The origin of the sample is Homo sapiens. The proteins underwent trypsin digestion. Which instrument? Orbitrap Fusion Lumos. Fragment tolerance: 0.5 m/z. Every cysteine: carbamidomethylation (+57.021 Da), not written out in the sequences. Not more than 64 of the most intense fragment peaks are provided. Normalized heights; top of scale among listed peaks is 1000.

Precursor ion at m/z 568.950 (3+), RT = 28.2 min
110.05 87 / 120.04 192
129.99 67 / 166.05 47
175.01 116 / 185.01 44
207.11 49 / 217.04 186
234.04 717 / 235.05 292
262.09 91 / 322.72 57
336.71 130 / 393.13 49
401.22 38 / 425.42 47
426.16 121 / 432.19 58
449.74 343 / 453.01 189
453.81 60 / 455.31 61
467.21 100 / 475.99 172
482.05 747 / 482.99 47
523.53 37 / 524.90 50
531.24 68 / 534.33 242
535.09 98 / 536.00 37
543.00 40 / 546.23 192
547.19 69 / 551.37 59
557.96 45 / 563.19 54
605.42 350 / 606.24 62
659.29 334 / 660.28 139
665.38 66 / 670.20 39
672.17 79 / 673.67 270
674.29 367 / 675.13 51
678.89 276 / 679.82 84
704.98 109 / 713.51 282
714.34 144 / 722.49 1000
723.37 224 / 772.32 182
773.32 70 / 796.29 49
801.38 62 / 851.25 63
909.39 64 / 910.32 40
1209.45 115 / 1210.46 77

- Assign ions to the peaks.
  [(175.01, "y1 +R"), (432.19, "y3 +WA"), (217.04, "y3 2+"), (546.23, "y4 +N"), (659.29, "y5 +L"), (772.32, "y6 +L"), (909.39, "y7 +H"), (455.31, "y7 2+"), (1209.45, "y10 +GNE"), (605.42, "y10 2+"), (674.29, "y11 2+ +H"), (449.74, "y11 3+"), (722.49, "y12 2+ +P"), (482.05, "y12 3+"), (262.09, "b2 +NF"), (796.29, "b7"), (467.21, "b8 2+ +H"), (713.51, "y12-H2O 2+"), (234.04, "a2"), (110.05, "immonium H"), (120.04, "immonium F"), (547.19, "y4 iso1"), (660.28, "y5 iso1"), (773.32, "y6 iso1"), (910.32, "y7 iso1"), (1210.46, "y10 iso1")]

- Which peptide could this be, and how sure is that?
  NFPHGNEHLLNWAR
Match confidence: secure